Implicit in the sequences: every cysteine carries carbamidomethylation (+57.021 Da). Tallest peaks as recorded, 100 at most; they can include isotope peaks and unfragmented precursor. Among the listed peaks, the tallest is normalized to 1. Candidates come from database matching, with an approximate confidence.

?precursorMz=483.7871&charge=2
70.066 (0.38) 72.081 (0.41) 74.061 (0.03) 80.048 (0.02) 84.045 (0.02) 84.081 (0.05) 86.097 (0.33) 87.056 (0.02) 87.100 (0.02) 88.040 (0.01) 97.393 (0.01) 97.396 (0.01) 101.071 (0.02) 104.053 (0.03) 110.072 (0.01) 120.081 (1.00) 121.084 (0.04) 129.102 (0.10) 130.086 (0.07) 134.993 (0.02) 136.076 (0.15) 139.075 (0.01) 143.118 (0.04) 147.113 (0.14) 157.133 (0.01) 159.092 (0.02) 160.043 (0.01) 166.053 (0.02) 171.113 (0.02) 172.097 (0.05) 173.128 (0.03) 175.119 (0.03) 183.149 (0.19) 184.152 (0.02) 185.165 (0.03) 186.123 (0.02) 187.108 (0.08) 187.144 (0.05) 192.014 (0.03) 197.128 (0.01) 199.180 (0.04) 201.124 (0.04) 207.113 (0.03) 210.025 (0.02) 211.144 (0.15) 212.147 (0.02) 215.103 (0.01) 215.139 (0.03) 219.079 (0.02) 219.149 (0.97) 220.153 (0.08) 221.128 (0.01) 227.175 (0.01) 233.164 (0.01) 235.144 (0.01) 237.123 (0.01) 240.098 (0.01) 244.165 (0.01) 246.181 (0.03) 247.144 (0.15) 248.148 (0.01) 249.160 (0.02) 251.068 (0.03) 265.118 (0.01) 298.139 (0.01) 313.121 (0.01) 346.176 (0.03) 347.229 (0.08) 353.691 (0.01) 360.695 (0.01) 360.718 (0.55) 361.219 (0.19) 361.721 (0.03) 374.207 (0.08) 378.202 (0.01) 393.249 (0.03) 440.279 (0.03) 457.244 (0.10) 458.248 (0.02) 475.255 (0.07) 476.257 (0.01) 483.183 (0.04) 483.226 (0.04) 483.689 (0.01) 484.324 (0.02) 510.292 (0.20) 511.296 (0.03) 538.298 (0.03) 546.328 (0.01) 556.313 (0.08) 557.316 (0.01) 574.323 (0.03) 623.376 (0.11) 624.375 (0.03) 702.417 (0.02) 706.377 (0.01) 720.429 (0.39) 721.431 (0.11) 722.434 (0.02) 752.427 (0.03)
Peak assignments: 147.113 y1, 246.181 y2, 347.229 y3, 510.292 y4, 623.376 y5, 720.429 y6, 360.718 y6^2, 247.144 b2, 129.102 y1-H2O, 130.086 y1-NH3, 702.417 y6-H2O, 219.149 a2, 173.128 int. TV-CO, 183.149 int. PL-CO, 197.128 int. VP, 201.124 int. TV, 211.144 int. PL, 237.123 int. YT-CO, 265.118 int. YT, 374.207 int. PLY, 378.202 int. LYT, 475.255 int. PLYT, 574.323 int. PLYTV, 70.066 P immonium, 72.081 V immonium, 74.061 T immonium, 84.081 K-NH3 immonium, 86.097 L/I immonium, 120.081 F immonium, 136.076 Y immonium, 87.100 L/I immonium iso1, 121.084 F immonium iso1, 184.152 int. PL-CO iso1, 212.147 int. PL iso1, 220.153 a2 iso1, 248.148 b2 iso1, 361.219 y6^2 iso1, 361.721 y6^2 iso2, 476.257 int. PLYT iso1, 511.296 y4 iso1, 624.375 y5 iso1, 721.431 y6 iso1, 722.434 y6 iso2
Ranking:
  FVPLYTVK - high, 99%
PTMs: none; Matched intensity: 82%; Bond coverage: 6 of 7; Protein: Uncharacterized protein (PLOB_00033580, A0ABN8NZN7); Protein positions: 1074-1081; Taxon: Porites lobata

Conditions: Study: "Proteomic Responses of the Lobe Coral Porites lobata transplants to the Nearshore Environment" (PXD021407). The analysed material came from Porites lobata. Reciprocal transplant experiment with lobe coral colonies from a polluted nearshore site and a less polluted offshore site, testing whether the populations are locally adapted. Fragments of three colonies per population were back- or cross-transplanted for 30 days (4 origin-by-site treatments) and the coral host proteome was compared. Experimental condition: material: coral fragment; extract: host S9 post-mitochondrial protein fraction, tryptic digest. Protease: trypsin. Recorded with HCD fragmentation (instrument: Q Exactive).